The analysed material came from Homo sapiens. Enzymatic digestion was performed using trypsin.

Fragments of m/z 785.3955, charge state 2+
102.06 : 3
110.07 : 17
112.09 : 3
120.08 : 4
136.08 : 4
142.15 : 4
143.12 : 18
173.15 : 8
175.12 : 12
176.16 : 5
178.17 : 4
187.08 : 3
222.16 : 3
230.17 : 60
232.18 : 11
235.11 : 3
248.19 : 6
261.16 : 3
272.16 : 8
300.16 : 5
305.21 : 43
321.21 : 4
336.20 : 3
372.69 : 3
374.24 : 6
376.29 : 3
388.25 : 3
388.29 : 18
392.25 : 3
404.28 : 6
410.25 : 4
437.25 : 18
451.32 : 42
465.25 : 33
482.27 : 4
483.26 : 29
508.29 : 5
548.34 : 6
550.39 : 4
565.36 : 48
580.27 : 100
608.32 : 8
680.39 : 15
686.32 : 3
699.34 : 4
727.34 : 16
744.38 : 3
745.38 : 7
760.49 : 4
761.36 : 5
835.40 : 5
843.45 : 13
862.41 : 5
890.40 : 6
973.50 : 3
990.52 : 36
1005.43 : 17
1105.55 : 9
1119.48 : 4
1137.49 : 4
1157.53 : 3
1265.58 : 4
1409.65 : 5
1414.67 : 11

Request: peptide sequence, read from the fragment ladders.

Neutral precursor mass: 1568.776 Da, from m/z 785.3955 at charge 2+.

Start at 19.018 (water plus a proton) and follow the y series from the C-terminus:
y1 451.32: +432.30 = K(+304.21)
y2 565.36: +114.04 = N
y3 680.39: +115.03 = D
y4 843.45: +163.06 = Y
y5 990.52: +147.07 = F
y6 1105.55: +115.03 = possibly D
Step from the final y ion to the whole peptide (MH+): 464.23 = C(+57.02) with the terminal +304.21

Beginning at a proton (1.007), read the b ions from the N-terminus:
b1 465.25: +464.24 = C(+57.02) with the terminal +304.21
b2 580.27: +115.02 = possibly D
b3 727.34: +147.07 = F
b4 890.40: +163.06 = Y
b5 1005.43: +115.03 = D
b6 1119.48: +114.05 = N
(MH+ - H2O) less the final b ion: 432.29 = K(+304.21)

These singly charged ions give only part of the sequence: (tmtpro)-C(cam)[115.02 Da]FYDNK(tmtpro).

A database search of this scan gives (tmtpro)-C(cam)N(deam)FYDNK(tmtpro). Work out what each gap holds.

N(deam) accounts for the 115.02 gap (calc. 115.027).
Peptide mass: 1568.779 Da (calculated).

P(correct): 99%
Peaks accounted for: 451.32 y1 +K(tmtpro) | 565.36 y2 +N | 680.39 y3 +D | 843.45 y4 +Y | 990.52 y5 +F | 1105.55 y6 +N(deam) | 465.25 b1 +(tmtpro)-C(cam) | 580.27 b2 +N(deam) | 727.34 b3 +F | 890.40 b4 +Y | 1005.43 b5 +D | 1119.48 b6 +N | 548.34 y2-NH3 | 973.50 y5-NH3 | 437.25 a1 | 699.34 a3 | 862.41 a4 | 120.08 imm F | 136.08 imm Y | 305.21 intact tag